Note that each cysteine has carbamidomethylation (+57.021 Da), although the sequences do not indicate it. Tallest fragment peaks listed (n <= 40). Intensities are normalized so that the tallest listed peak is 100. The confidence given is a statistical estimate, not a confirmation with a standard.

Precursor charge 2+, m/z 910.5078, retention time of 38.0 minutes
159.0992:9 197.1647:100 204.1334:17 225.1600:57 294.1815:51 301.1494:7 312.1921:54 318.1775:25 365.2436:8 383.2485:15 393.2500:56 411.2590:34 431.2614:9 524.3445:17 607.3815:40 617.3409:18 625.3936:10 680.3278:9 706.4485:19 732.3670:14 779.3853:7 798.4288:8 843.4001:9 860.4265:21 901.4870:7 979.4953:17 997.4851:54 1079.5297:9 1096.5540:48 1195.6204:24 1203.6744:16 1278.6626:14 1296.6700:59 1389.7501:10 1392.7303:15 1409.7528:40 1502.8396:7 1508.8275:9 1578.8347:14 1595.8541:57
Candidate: [Delta:H(2)C(2)]-VVSVLTVVHQDWLNGK
Est. probability: 0.85
Mods: an acetaldehyde adduct on the N-terminus
Theoretical neutral mass: 1818.9992 Da
Matched intensity: 93%
Backbone bonds with an ion: 13 of 15
Source protein: Immunoglobulin heavy constant gamma 2 (IGHG2, P01859)
Location: 181-196
Organism: Homo sapiens
Precursor neutral mass: 1819.001 Da
Order not fixed by the main ion series: V1-V2, G15-K16
Fragment assignments:
| m/z | ion |
|---|---|
| 197.16 | a2 |
| 1296.67 | y11 |
| 225.16 | b2 |
| 1595.85 | y14 |
| 393.25 | b4-18 |
| 997.49 | y8 |
| 312.19 | b3 |
| 294.18 | b3-18 |
| 1096.55 | y9 |
| 1409.75 | y12 |
| 607.38 | b6-18 |
| 411.26 | b4 |
| 318.18 | y3 |
| 1195.62 | y10 |
| 860.43 | y7 |
| 706.45 | b7-18 |
| 617.34 | y5 |
| 204.13 | y2 |
| 524.34 | b5 |
| 1203.67 | b11 |
| 1392.73 | y12-17 |
| 732.37 | y6 |
| 1578.83 | y14-17 |
| 1278.66 | y11-18 |
| 1389.75 | b12 |
| 625.39 | b6 |
| 1508.83 | y13 |
| 431.26 | y4 |
| 843.40 | y7-17 |
| 1079.53 | y9-17 |
| 798.43 | y14^2 |
| 301.15 | y3-17 |
| 1502.84 | b13 |

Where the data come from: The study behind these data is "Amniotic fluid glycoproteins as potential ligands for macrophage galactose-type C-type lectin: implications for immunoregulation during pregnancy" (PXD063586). Taxon: Homo sapiens. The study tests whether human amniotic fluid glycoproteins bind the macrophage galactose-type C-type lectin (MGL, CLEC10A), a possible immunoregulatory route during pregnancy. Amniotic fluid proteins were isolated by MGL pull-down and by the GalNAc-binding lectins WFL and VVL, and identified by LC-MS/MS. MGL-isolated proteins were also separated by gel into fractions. The sample: material: amniotic fluid. The protease used was trypsin. The measurements were made on Orbitrap Exploris 480.